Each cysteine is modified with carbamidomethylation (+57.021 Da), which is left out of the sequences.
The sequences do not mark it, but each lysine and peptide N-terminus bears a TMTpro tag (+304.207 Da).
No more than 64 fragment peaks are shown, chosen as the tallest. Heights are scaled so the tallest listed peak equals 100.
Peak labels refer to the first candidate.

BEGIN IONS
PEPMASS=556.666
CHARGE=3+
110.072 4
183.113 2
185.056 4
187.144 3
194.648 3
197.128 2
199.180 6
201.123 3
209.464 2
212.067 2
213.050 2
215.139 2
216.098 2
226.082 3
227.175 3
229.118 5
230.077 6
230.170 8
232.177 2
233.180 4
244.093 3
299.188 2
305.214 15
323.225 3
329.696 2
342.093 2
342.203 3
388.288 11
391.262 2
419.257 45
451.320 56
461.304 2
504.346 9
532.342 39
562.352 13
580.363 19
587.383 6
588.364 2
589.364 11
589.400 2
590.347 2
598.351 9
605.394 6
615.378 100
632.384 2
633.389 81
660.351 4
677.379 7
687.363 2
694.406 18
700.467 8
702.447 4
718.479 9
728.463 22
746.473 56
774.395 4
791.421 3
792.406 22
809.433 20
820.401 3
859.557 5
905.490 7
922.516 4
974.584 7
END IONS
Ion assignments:
* 451.320 = y1
* 580.363 = y2
* 694.406 = y3
* 809.433 = y4
* 922.516 = y5
* 419.257 = b1
* 532.342 = b2
* 633.389 = b3
* 746.473 = b4
* 859.557 = b5
* 974.584 = b6
* 562.352 = y2-H2O
* 677.379 = y3-NH3
* 791.421 = y4-H2O
* 792.406 = y4-NH3
* 905.490 = y5-NH3
* 615.378 = b3-H2O
* 728.463 = b4-H2O
* 391.262 = a1
* 504.346 = a2
* 605.394 = a3
* 718.479 = a4
* 187.144 = int. LT-CO
* 197.128 = int. LT-H2O
* 199.180 = int. LL-CO
* 201.123 = int. LD-CO
* 215.139 = int. LT
* 216.098 = int. NE-CO
* 226.082 = int. NE-H2O
* 227.175 = int. LL
* 229.118 = int. LD
* 230.077 = int. DN
* 244.093 = int. NE
* 342.203 = int. LLD
* 305.214 = cleaved tag
Leading candidate: NLTLLDNEK
Confidence: 0.99
PTMs: only the fixed ones
Bond coverage: 8 of 8
Source protein: Methylcrotonoyl-CoA carboxylase subunit alpha, mitochondrial (MCCC1, A0A9F2KUX8)
Protein's organism: Python bivittatus
Observed mass: 1666.976 Da

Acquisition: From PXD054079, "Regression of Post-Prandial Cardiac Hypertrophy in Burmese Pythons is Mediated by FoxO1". Organism: Python bivittatus. Recorded for this sample: material: heart ventricle tissue; mixed: pooled feeding timepoints (TMT multiplex). Peptides were produced with trypsin as the protease. Source instrument: Q Exactive HF-X. The software merged each recognised isotope cluster into one peak at charge 1.